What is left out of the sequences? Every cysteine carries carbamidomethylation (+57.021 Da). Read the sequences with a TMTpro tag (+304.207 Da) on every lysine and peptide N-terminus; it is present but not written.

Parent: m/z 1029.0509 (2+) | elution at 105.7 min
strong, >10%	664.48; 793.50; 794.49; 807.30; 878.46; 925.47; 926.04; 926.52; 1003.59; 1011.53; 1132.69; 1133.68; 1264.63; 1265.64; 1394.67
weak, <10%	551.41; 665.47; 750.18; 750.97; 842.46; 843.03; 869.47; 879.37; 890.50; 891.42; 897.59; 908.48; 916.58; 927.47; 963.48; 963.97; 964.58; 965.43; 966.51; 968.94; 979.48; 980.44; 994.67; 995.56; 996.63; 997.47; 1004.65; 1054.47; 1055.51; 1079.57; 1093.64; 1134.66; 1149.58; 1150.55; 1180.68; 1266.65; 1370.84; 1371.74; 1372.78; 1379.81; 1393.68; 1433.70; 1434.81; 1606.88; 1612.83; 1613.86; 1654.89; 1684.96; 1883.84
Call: FVIEPLEPGFGYTLGN
Conf.: highly likely
Modifications: only the fixed ones
Calculated mass: 2056.0842 Da
Mass error: +1.5 ppm
Specificity: one end was not made by the enzyme
Ions assigned:
- 551.41: b2
- 664.48: b3
- 665.47: b3 iso1
- 793.50: b4
- 794.49: b4 iso1
- 890.50: b5
- 908.48: y9-NH3
- 925.47: y9
- 1003.59: b6
- 1054.47: y10
- 1132.69: b7
- 1149.58: y11-H2O
- 1150.55: y11-NH3
- 1264.63: y12
- 1393.68: y13
- 1433.70: b10

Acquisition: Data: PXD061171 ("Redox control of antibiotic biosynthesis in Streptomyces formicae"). The sample analysed here came from Streptomyces formicae. Sample conditions: material: whole-cell biomass; medium: SFM agar; time: 5 days growth. The digestion used trypsin. The spectra come from Orbitrap Eclipse, and fragmentation was by CID. Expect fragment mass errors of up to 0.5 m/z.